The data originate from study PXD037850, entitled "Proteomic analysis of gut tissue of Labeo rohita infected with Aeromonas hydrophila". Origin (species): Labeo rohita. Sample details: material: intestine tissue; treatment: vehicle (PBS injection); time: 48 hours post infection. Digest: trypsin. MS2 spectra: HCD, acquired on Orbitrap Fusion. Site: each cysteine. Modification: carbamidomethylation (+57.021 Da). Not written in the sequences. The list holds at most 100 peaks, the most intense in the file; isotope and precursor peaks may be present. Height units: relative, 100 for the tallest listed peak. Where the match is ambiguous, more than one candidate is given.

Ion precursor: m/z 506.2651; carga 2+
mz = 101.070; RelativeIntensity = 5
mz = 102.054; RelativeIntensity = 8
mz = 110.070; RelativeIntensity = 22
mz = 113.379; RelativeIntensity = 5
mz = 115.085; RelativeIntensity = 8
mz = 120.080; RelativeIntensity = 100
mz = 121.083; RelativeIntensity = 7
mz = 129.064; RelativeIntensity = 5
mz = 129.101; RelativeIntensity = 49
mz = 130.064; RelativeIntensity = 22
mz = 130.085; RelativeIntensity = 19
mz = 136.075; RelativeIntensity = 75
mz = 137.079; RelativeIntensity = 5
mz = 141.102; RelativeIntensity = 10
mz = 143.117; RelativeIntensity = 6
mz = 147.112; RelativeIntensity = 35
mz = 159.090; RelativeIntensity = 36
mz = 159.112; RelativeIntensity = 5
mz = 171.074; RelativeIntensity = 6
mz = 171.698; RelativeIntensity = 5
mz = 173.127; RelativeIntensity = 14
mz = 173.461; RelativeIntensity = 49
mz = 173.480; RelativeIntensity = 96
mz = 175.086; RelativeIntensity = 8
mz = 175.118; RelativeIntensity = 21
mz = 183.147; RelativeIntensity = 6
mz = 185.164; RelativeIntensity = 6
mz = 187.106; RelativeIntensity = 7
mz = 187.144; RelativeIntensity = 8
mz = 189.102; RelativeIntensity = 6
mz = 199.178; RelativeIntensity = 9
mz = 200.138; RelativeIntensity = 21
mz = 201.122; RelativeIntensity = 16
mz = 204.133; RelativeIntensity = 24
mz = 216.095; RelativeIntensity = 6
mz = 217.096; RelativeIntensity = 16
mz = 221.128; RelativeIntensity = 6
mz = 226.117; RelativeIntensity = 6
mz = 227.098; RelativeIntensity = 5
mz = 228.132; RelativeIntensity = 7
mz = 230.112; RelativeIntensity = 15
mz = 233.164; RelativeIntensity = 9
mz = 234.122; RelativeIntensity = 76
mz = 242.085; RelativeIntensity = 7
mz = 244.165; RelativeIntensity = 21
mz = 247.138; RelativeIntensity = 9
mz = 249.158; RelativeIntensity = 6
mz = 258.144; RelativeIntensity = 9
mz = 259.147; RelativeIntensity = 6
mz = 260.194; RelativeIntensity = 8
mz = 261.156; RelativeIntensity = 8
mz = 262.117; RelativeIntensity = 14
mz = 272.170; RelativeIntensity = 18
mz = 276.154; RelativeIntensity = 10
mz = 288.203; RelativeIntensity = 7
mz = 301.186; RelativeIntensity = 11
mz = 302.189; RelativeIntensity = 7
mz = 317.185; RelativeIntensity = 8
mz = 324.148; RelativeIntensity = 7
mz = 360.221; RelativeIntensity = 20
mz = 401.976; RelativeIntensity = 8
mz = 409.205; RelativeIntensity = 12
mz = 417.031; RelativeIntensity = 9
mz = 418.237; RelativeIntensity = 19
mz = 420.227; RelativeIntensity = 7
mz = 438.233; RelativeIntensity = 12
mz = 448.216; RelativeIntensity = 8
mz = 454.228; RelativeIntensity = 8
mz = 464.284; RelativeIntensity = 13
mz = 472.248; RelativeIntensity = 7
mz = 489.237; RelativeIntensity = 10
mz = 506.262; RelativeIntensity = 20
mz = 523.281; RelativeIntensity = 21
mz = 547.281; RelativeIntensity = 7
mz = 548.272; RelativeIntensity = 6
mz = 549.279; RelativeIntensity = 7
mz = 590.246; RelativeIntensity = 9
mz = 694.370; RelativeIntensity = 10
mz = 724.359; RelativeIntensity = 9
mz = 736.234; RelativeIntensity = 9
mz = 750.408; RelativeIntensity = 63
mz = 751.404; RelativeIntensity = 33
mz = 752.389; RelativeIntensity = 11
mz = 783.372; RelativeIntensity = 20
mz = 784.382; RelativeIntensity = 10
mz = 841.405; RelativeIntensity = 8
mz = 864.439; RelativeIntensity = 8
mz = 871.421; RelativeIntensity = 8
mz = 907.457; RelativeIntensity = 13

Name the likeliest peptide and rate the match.
NFGGIYGVGK
Assignment confidence: 95%

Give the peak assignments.
120.080 imm(F), 234.122 a2, 136.075 imm(Y), 750.408 y8, 129.101 y1-H2O, 147.112 y1, 751.404 y8 M+1, 204.133 y2, 523.281 y5, 360.221 y4, 506.262 precursor++, 130.085 y1-NH3, 262.117 b2, 489.237 b5, 121.083 imm(F) M+1, 228.132 internal GGI, 187.106 y2-NH3, 137.079 imm(Y) M+1

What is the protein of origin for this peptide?
Putative aminopeptidase NPEPL1 (ROHU_020110, A0A498MZQ6), residues 194 to 203 (not unique: other genes encoding it, 1).

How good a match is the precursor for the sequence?
Error -2.8 ppm vs. calculated m/z 506.2665.

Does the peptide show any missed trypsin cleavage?
No site was missed.

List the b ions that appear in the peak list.
b2 and b5.